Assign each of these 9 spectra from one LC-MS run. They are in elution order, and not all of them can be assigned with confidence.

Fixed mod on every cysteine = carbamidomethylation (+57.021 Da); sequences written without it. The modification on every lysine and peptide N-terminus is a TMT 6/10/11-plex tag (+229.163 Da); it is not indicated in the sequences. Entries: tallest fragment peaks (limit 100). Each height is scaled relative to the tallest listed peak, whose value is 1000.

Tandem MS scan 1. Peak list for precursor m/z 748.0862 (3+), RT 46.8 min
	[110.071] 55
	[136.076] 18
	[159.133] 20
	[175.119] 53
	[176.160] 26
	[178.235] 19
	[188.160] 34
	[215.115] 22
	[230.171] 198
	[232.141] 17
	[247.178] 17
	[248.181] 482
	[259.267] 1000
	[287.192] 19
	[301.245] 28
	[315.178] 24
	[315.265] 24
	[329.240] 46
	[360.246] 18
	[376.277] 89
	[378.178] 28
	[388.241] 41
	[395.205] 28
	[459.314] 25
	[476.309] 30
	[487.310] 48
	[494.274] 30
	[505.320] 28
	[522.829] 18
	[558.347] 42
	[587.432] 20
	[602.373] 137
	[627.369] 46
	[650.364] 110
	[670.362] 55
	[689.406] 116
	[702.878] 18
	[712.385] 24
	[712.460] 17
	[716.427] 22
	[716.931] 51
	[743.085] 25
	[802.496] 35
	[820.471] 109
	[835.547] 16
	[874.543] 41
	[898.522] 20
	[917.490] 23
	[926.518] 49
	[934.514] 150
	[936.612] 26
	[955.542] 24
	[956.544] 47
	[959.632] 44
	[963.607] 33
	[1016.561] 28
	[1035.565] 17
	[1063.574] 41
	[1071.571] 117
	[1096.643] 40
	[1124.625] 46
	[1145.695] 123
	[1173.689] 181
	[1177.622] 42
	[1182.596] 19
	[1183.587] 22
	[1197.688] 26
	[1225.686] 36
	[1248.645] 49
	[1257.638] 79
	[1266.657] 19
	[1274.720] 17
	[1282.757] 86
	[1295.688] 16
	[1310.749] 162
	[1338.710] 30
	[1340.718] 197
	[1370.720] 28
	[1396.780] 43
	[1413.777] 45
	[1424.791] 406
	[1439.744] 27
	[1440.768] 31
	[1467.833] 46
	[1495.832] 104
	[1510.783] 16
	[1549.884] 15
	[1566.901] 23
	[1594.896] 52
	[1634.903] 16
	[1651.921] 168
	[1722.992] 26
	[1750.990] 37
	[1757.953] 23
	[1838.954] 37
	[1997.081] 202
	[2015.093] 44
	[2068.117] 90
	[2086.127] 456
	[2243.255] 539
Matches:
1. KFTQ[Deamidated]CTNTISPEK	50%
2. KFTQCTN[Deamidated]TISPEK	35%
Positional isomers that this scan does not fully resolve.
Source protein: Spore coat protein E (cotE, P14016)
Residues: 18-30
Organism: Bacillus subtilis
Peak identities for the leading candidate: 230.171 is whole tag, 376.277 is y1, 487.310 is y2-H2O, 505.320 is y2, 587.432 is b1, 602.373 is y3, 670.362 is b7++, 689.406 is y4, 712.385 is b8-NH3++, 802.496 is y5, 835.547 is b3, 1124.625 is b5, 1225.686 is b6, 1440.768 is b8

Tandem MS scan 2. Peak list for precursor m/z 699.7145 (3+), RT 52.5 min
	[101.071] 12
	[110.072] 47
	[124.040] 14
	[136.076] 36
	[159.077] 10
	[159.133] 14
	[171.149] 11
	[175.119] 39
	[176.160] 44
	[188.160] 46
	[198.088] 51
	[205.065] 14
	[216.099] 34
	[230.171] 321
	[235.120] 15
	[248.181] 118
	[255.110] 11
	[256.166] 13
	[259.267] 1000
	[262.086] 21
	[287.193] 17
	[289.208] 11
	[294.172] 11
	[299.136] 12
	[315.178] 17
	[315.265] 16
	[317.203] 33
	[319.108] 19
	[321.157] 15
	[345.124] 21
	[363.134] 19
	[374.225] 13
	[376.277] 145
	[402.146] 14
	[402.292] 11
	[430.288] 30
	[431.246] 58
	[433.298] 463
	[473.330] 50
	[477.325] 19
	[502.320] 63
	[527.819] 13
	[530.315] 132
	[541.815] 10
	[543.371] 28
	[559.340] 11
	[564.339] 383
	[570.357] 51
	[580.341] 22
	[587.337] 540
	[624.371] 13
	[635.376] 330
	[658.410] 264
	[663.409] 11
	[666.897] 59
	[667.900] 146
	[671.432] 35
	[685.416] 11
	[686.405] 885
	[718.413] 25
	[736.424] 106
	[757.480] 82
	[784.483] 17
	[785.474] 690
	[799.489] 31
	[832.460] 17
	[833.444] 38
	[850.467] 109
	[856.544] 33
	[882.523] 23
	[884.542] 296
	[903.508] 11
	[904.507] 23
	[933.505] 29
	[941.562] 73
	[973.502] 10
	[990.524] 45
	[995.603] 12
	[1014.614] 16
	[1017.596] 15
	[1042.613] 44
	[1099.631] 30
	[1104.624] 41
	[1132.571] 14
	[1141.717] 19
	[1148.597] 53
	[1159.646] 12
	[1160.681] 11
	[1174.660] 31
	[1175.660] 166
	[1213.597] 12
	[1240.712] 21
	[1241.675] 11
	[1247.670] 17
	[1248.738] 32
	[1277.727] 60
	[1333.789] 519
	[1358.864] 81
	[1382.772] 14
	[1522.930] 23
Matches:
1. GSGVGVVVGTGM[Oxidation]NTAMGK isolated at M+1	99%
Modified residues: oxidation on M12
Source protein: Calcium-transporting ATPase (yloB, O34431)
Residues: 202-219
Organism: Bacillus subtilis
Peak identities: 159.077 is GT internal, 198.088 is NT-H2O internal, 205.065 is GM[Oxidation] internal, 216.099 is NT internal, 230.171 is whole tag, 256.166 is VGV internal, 262.086 is M[Oxidation]N internal, 287.193 is b1, 319.108 is GM[Oxidation]N internal, 345.124 is M[Oxidation]NT-H2O internal, 363.134 is M[Oxidation]NT internal, 374.225 is b2, 376.277 is y1, 431.246 is b3, 433.298 is y2, 502.320 is a4, 530.315 is b4, 559.340 is a5, 564.339 is y3, 587.337 is b5, 635.376 is y4, 658.410 is a6, 686.405 is b6, 718.413 is y5-H2O, 736.424 is y5, 757.480 is a7, 785.474 is b7, 832.460 is y6-H2O, 833.444 is y15++, 850.467 is y6, 856.544 is a8, 884.542 is b8, 933.505 is y7-CH4SO, 941.562 is b9, 990.524 is y8-CH4SO, 1014.614 is a10, 1042.613 is b10, 1099.631 is b11, 1148.597 is y10-CH4SO, 1247.670 is y11-CH4SO

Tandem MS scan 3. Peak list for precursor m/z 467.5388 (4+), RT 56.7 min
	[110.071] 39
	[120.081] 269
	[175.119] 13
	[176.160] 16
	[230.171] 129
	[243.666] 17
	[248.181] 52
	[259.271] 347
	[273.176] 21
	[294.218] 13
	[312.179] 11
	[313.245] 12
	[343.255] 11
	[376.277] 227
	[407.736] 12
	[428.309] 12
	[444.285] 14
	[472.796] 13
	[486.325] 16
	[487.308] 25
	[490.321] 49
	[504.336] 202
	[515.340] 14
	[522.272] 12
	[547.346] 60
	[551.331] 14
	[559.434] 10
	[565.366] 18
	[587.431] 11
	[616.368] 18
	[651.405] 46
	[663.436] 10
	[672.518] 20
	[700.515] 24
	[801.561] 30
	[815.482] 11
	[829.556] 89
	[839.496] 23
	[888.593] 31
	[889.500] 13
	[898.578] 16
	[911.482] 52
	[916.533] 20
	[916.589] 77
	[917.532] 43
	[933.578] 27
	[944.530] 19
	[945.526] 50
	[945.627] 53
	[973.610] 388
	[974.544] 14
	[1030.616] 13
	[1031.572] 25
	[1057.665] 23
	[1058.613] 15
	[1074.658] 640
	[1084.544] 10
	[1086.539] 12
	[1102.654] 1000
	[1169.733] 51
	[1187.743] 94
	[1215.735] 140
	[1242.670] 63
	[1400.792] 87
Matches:
1. KIESGELFQK isolated at M+1	99%
Modified residues: only the fixed ones
Source protein: 2-oxoglutarate dehydrogenase E1 component (odhA, P23129)
Residues: 173-182
Organism: Bacillus subtilis
Peak identities: 120.081 is F immonium, 230.171 is whole tag, 294.218 is b1++, 376.277 is y1, 486.325 is y2-H2O, 487.308 is b5++, 504.336 is y2, 559.434 is a1, 587.431 is b1, 651.405 is y3, 672.518 is a2, 700.515 is b2, 801.561 is a3, 829.556 is b3, 888.593 is a4, 898.578 is b4-H2O, 916.589 is b4, 973.610 is b5, 1074.658 is a6, 1102.654 is b6, 1187.743 is a7, 1215.735 is b7

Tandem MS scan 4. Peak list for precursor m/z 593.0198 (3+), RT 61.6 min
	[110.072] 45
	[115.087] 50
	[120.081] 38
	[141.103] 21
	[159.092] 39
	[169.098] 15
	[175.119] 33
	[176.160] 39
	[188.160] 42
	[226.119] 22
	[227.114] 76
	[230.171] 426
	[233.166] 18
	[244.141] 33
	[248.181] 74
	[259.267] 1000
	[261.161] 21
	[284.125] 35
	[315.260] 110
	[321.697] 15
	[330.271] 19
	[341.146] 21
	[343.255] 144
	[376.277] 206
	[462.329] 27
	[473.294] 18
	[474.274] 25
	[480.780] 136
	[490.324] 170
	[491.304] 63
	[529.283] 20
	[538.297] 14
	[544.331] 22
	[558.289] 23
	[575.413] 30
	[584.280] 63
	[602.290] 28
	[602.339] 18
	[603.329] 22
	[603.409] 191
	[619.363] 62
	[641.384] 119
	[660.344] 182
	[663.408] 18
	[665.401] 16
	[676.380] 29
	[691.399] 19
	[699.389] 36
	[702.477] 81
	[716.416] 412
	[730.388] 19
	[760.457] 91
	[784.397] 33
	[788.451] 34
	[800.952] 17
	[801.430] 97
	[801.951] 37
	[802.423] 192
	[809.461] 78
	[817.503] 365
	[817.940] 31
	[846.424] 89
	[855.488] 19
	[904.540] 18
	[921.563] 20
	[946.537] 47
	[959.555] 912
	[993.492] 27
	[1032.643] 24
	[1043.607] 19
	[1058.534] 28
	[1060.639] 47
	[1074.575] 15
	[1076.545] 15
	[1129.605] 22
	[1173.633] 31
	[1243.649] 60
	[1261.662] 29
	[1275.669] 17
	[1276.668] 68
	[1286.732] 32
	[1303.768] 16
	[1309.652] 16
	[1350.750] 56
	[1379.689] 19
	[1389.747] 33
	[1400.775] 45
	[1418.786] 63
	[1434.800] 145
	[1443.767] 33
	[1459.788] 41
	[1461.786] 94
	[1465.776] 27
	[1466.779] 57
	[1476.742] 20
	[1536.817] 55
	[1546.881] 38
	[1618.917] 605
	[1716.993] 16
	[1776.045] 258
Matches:
1. LFLVDSRPQDK isolated at M+1	99%
Modified residues: only the fixed ones
Source protein: Poly(glycerol-phosphate) alpha-glucosyltransferase (tagE, P13484)
Residues: 248-258
Organism: Bacillus subtilis
Peak identities: 120.081 is F immonium, 230.171 is whole tag, 315.260 is a1, 341.146 is PQD internal, 343.255 is b1, 376.277 is y1, 462.329 is a2, 473.294 is y2-H2O, 474.274 is y2-NH3, 490.324 is b2, 491.304 is y2, 529.283 is y7-NH3++, 575.413 is a3, 602.339 is y3-NH3, 603.409 is b3, 619.363 is y3, 699.389 is y4-NH3, 702.477 is b4, 716.416 is y4, 817.503 is b5, 855.488 is y5-NH3, 904.540 is b6, 959.555 is y6, 1032.643 is a7, 1043.607 is b7-NH3, 1060.639 is b7, 1074.575 is y7, 1286.732 is y9, 1400.775 is b10, 1776.045 is p

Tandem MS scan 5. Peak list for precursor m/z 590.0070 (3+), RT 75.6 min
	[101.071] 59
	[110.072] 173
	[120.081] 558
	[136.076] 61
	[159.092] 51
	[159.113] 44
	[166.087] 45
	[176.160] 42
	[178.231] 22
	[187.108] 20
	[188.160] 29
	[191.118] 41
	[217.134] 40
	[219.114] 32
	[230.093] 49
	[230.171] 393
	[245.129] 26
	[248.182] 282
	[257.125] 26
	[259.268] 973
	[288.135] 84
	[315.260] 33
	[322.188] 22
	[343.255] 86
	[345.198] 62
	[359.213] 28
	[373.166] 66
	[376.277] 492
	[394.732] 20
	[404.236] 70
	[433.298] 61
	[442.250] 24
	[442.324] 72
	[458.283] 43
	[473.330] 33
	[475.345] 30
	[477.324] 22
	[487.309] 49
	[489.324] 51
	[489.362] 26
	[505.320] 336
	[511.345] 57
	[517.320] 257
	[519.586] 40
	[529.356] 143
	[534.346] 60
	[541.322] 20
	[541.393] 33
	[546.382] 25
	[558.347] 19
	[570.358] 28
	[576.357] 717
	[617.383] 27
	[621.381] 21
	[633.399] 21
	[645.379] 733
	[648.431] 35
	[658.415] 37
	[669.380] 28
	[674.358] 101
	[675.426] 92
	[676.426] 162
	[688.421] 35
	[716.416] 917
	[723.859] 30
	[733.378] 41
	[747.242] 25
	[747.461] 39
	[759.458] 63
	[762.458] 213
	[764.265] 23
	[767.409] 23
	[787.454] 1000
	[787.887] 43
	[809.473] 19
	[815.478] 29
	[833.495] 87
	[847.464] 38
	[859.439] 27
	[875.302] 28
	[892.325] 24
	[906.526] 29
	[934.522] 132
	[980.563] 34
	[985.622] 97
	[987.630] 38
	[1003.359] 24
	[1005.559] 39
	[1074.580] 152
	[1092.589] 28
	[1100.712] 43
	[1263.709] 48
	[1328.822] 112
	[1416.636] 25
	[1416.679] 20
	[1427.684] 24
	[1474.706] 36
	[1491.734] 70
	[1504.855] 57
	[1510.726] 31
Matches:
1. SSLQAAFASVAEK isolated at M+1	99%
Modified residues: only the fixed ones
Source protein: Formyltetrahydrofolate deformylase (purU, O34990)
Residues: 78-90
Organism: Bacillus subtilis
Peak identities: 101.071 is Q immonium, 120.081 is F immonium, 159.113 is SV-CO internal, 187.108 is SV internal, 191.118 is AF-CO internal, 219.114 is AF internal, 230.171 is whole tag, 376.277 is y1, 404.236 is b2, 487.309 is y2-H2O, 489.324 is a3, 505.320 is y2, 517.320 is b3, 558.347 is y3-H2O, 576.357 is y3, 617.383 is a4, 645.379 is b4, 675.426 is y4, 676.426 is y4 13C, 688.421 is a5, 716.416 is b5, 759.458 is a6, 762.458 is y5, 787.454 is b6, 815.478 is y6-H2O, 833.495 is y6, 906.526 is a7, 934.522 is b7, 980.563 is y7, 1005.559 is b8, 1074.580 is b9-H2O, 1092.589 is b9

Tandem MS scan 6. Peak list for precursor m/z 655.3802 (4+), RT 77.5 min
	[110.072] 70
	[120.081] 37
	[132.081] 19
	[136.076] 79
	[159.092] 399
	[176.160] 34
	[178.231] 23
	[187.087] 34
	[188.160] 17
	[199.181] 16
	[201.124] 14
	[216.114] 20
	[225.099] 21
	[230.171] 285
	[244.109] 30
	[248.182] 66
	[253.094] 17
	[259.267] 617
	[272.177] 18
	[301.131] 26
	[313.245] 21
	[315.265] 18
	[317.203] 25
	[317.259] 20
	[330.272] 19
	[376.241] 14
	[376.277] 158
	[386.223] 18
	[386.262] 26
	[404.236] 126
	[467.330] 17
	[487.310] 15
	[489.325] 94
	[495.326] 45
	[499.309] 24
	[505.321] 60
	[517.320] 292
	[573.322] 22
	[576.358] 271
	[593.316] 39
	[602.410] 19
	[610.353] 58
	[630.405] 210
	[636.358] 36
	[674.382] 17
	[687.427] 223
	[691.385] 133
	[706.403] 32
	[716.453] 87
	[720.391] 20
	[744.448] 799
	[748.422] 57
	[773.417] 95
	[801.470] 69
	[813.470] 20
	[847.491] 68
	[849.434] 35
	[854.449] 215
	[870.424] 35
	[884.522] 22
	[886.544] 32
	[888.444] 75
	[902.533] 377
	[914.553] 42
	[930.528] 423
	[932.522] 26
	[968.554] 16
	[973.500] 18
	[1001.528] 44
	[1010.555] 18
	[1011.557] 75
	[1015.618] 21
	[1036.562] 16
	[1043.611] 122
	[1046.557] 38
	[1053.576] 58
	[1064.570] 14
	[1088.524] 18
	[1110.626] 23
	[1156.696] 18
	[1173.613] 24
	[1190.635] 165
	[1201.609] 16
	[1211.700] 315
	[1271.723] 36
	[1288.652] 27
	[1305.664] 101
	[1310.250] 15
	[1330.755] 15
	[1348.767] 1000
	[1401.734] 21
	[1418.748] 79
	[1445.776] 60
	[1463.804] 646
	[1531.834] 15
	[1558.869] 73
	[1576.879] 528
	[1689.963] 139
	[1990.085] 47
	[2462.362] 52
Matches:
1. SSILGGWIINHKYDAEK	99%
Modified residues: only the fixed ones
Source protein: Spore coat protein E (cotE, P14016)
Residues: 33-49
Organism: Bacillus subtilis
Peptide ends: one end was not made by the enzyme
Peak identities: 110.072 is H immonium, 136.076 is Y immonium, 159.092 is W immonium, 201.124 is SI internal, 216.114 is GW-CO internal, 230.171 is whole tag, 244.109 is GW internal, 301.131 is GGW internal, 317.203 is b1, 376.241 is a2, 376.277 is y1, 386.223 is b2-H2O, 404.236 is b2, 467.330 is HK-CO internal, 487.310 is y2-H2O, 489.325 is a3, 495.326 is HK internal, 499.309 is b3-H2O, 505.321 is y2, 517.320 is b3, 576.358 is y3, 602.410 is a4, 630.405 is b4, 636.358 is KYD internal, 687.427 is b5, 691.385 is y4, 716.453 is a6, 744.448 is b6, 748.422 is b16+++, 773.417 is HKYD internal, 854.449 is y5, 902.533 is a7, 930.528 is b7, 1015.618 is a8, 1043.611 is b8, 1156.696 is b9, 1211.700 is y6, 1330.755 is y7-H2O, 1348.767 is y7, 1445.776 is y8-NH3, 1558.869 is y9-NH3

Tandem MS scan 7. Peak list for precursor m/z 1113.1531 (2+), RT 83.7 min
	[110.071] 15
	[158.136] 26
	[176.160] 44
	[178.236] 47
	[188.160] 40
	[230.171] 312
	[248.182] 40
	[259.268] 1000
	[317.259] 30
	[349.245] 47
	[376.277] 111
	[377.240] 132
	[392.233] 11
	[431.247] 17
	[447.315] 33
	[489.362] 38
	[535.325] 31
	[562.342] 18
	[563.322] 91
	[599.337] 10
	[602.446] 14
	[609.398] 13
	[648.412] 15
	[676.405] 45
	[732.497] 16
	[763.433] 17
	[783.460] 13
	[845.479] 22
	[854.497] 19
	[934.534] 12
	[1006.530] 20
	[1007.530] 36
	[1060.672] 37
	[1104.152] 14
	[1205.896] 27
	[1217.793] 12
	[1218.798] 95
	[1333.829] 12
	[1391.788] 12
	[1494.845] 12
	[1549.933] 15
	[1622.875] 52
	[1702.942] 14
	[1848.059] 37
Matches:
1. FWLSQDKEELLK isolated at M+2	95%
Modified residues: only the fixed ones
Source protein: S-ribosylhomocysteine lyase (luxS, O34667)
Residues: 143-154
Organism: Bacillus subtilis
Peak identities: 230.171 is whole tag, 349.245 is a1, 376.277 is y1, 377.240 is b1, 489.362 is y2, 535.325 is a2, 563.322 is b2, 602.446 is y3, 609.398 is y6++, 648.412 is a3, 676.405 is b3, 763.433 is b4, 1006.530 is b6, 1007.530 is b6 13C, 1217.793 is y6, 1218.798 is y6 13C

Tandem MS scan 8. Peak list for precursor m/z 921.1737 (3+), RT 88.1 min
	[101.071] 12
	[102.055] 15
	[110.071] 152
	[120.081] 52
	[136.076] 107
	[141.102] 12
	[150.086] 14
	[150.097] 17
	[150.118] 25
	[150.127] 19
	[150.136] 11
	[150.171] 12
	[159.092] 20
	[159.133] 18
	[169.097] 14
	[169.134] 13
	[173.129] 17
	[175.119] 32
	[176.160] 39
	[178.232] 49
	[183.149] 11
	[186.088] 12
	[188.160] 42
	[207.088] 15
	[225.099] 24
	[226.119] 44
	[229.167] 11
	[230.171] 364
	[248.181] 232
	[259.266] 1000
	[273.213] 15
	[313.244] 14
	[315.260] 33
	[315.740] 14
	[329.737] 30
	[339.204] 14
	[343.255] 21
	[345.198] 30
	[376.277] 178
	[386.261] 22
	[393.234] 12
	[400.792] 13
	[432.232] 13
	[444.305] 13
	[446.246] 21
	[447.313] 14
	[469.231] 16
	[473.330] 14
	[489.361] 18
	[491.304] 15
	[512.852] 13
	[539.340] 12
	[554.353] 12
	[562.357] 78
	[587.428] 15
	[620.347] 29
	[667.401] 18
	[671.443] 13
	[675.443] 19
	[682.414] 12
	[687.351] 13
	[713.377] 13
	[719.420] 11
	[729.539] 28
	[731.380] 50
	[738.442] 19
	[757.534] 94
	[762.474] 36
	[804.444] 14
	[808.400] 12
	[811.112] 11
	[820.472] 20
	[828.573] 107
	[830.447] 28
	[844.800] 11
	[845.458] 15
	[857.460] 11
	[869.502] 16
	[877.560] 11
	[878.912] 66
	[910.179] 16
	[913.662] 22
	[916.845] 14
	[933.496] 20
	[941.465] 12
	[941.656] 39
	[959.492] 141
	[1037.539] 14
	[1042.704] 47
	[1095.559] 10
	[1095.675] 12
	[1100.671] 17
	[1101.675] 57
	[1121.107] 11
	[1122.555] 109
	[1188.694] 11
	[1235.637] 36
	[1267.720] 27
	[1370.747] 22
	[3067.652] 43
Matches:
1. DTPTSVEYLHSISPQLSIWK isolated at M+2	99%
Modified residues: only the fixed ones
Source protein: Penicillin-binding protein 4 (pbpD, P40750)
Residues: 598-617
Organism: Bacillus subtilis
Peak identities: 101.071 is Q immonium, 102.055 is E immonium, 110.071 is H immonium, 136.076 is Y immonium, 159.092 is W immonium, 230.171 is whole tag, 339.204 is PQL internal, 345.198 is b1, 376.277 is y1, 446.246 is b2, 562.357 is y2, 675.443 is y3, 731.380 is b5, 762.474 is y4, 830.447 is b6, 959.492 is b7, 1100.671 is y7, 1101.675 is y7 13C, 1122.555 is b8, 1235.637 is b9

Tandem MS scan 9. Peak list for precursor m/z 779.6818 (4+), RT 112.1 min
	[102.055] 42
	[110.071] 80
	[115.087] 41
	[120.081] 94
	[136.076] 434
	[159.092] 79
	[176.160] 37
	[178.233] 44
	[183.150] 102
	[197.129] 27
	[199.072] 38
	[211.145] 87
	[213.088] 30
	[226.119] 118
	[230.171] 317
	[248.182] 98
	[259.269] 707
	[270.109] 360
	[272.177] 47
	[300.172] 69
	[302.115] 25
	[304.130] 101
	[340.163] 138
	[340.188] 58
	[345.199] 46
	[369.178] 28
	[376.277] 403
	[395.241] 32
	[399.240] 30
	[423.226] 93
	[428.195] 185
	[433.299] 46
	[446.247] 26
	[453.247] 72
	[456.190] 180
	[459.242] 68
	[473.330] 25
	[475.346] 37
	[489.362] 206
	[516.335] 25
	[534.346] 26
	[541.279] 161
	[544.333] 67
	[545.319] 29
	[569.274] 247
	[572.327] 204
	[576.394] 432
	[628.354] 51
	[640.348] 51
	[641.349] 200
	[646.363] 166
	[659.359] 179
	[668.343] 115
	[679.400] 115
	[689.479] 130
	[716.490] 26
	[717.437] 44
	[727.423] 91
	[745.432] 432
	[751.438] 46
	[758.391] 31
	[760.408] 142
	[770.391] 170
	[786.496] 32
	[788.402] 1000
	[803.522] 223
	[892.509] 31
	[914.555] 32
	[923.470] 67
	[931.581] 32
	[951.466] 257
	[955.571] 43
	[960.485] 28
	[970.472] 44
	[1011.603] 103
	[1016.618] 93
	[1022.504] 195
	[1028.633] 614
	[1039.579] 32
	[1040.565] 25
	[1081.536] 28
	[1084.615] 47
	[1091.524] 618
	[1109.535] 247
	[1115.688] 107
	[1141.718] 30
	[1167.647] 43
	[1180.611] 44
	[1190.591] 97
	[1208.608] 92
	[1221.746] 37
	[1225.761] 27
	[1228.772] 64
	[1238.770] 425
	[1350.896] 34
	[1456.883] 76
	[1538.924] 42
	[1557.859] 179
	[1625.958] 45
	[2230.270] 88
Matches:
1. DGGLSEYASVPGDWLVPLPQNLSLK isolated at M+2	99%
Modified residues: only the fixed ones
Source protein: Putative quinone oxidoreductase YhfP (yhfP, O07615)
Residues: 99-123
Organism: Bacillus subtilis
Peak identities: 102.055 is E immonium, 136.076 is Y immonium, 159.092 is W immonium, 183.150 is PL-CO internal, 197.129 is VP internal, 211.145 is PL internal, 226.119 is PQ internal, 230.171 is whole tag, 270.109 is PGD internal, 272.177 is WL-CO internal, 300.172 is WL internal, 302.115 is DW internal, 340.163 is PQN internal, 345.199 is b1, 369.178 is VPGD internal, 376.277 is y1, 399.240 is WLV internal, 453.247 is LPQN internal, 456.190 is PGDW internal, 459.242 is b3, 489.362 is y2, 544.333 is a4, 569.274 is PGDWL internal, 572.327 is b4, 576.394 is y3, 641.349 is b5-H2O, 659.359 is b5, 668.343 is PGDWLV internal, 689.479 is y4, 760.408 is a6, 770.391 is b6-H2O, 786.496 is y5-NH3, 788.402 is b6, 803.522 is y5, 914.555 is y6-NH3, 923.470 is a7, 931.581 is y6, 951.466 is b7, 1011.603 is y7-NH3, 1022.504 is b8, 1028.633 is y7, 1081.536 is a9, 1091.524 is b9-H2O, 1109.535 is b9, 1141.718 is y8, 1180.611 is a10, 1190.591 is b10-H2O, 1208.608 is b10, 1221.746 is y9-NH3, 1238.770 is y9

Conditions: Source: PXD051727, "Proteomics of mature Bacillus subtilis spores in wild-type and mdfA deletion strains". The sample was prepared from Bacillus subtilis PY79. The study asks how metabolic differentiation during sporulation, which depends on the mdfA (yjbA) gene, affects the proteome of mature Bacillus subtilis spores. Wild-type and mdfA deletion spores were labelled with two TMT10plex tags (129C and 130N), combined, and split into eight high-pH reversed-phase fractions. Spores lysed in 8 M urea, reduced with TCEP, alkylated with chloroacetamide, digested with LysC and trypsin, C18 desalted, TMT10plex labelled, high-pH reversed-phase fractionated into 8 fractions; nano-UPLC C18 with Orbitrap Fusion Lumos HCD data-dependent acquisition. Conditions of this sample: strain: PY79; material: mature spores; extract: high pH reversed-phase peptide fraction; fraction: 6. Proteins were cut into peptides with trypsin.